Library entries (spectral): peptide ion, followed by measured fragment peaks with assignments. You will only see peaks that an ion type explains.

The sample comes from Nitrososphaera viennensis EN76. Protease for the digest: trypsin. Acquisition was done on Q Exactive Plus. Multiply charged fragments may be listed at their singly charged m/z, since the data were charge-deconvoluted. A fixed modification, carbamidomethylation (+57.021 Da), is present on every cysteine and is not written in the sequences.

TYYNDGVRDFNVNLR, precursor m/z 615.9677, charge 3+
136.076, 36 "Imm-Y"
175.119, 8 "y1"
228.135, 1 "int(NL)"
237.123, 99 "a2"
265.118, 13 "b2"
278.114, 1 "int(YN)"
402.245, 1 "y3"
701.348, 2 "y12-NH3 2+"
762.424, 4 "y6"
877.452, 2 "y7"
1189.643, 37 "y10"
1304.669, 6 "y11"
1418.714, 25 "y12"
1563.755, 5 "y13-H2O"
1581.777, 100 "y13"
1744.842, 12 "y14"
ID confidence: 0.99

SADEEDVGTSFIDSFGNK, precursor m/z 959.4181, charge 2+
147.113, 100 "y1"
159.077, 15 "b2"
274.102, 35 "b3"
318.177, 12 "y3"
403.148, 12 "b4"
465.244, 10 "y4"
514.180, 6 "b5-H2O"
552.280, 28 "y5"
629.205, 5 "b6-H2O"
647.217, 16 "b6"
667.304, 17 "y6"
1014.489, 14 "y9"
1115.547, 5 "y10"
1155.546, 5 "y11-NH3"
1172.563, 85 "y11"
1386.651, 17 "y13"
1515.700, 5 "y14"
ID confidence: 0.99